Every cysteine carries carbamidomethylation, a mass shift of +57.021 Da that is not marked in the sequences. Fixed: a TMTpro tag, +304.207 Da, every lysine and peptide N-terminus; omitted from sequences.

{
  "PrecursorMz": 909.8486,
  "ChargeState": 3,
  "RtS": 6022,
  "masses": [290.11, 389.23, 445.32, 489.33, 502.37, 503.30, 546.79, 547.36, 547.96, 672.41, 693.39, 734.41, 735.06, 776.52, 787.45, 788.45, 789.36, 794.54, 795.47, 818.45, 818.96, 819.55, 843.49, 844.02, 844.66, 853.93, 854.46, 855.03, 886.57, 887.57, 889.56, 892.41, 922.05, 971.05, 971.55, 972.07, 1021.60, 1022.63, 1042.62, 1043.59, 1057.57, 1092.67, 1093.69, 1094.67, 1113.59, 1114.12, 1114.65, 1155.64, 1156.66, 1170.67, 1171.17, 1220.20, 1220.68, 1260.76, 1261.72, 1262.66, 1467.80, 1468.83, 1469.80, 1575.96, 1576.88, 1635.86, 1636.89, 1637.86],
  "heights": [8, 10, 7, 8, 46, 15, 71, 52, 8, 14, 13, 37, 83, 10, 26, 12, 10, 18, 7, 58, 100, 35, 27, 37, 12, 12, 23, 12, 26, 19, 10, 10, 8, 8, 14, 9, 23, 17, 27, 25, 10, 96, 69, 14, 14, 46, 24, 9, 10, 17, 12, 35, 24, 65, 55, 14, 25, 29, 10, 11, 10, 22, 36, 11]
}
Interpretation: AIGFTLNAPAPSQLGVVDGILVDR [high]
Precursor error: -1.9 ppm
Matched intensity: 52%
Cleavages seen: 15 of 23
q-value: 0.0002
Species: Streptomyces formicae
Fragment ions:
290.11 → y2
389.23 → y3
445.32 → b6-H2O++
489.33 → b2
502.37 → y4
503.30 → y4 13C
672.41 → y6
693.39 → b4
734.41 → y14++
776.52 → b5-H2O
787.45 → y7
788.45 → y7 13C
794.54 → b5
795.47 → b5 13C
818.45 → y16++
843.49 → b14++
854.46 → y17++
886.57 → y8
889.56 → b6-H2O
971.55 → b17++
1021.60 → b7
1022.63 → b7 13C
1042.62 → y10
1057.57 → b19++
1092.67 → b8
1093.69 → b8 13C
1114.12 → b20++
1155.64 → y11
1260.76 → b10
1261.72 → b10 13C
1467.80 → y14
1635.86 → y16

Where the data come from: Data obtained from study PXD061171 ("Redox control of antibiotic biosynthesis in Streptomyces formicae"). Sampled organism(s): Streptomyces formicae. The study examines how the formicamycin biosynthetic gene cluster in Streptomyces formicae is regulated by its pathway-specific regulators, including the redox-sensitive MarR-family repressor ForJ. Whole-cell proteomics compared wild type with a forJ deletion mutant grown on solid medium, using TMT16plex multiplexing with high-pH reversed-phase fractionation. Sample conditions: material: whole-cell biomass; medium: SFM agar; time: 5 days growth. The protease here was trypsin. Recorded with CID fragmentation (instrument: Orbitrap Eclipse). Fragment m/z values are accurate only to about 0.5.